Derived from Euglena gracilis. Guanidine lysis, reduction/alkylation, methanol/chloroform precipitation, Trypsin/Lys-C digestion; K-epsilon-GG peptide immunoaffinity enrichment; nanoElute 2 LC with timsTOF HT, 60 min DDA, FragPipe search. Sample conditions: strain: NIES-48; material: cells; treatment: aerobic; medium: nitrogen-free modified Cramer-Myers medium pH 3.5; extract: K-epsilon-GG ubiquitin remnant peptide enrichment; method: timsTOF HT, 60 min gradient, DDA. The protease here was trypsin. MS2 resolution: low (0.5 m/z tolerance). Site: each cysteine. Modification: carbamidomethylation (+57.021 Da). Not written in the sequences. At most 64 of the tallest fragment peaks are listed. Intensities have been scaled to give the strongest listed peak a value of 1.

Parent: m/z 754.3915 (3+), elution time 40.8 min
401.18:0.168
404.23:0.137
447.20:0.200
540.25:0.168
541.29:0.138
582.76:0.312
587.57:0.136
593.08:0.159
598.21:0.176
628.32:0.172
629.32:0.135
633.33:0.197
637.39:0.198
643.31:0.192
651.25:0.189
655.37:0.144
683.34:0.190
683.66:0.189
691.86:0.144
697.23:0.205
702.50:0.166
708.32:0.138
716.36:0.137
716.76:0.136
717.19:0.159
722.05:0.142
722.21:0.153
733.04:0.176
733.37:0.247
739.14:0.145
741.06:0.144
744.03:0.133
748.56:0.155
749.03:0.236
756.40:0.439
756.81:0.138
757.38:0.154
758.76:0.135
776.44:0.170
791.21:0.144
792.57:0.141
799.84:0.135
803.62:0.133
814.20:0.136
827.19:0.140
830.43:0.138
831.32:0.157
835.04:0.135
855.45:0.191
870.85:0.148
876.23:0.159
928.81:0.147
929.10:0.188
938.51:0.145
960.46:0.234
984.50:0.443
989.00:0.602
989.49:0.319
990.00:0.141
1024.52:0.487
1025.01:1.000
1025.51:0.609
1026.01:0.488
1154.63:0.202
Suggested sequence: NGRLAM(+15.99)IGMFGLEVQSHVTGK, possible, 50%; NGRLAMIGM(+15.99)FGLEVQSHVTGK, possible, 45%
The site of the modification is ambiguous.
Observed mass: 2260.153 Da
Matched peaks for the first candidate: {"y4": 404.23, "y5": 541.29, "b11^2": 582.76, "y6": 628.32, "y12^2": 651.25, "precursor-H2O^3": 748.56, "y7": 756.40, "y8": 855.45, "b9": 960.46, "y9": 984.50, "y11": 1154.63}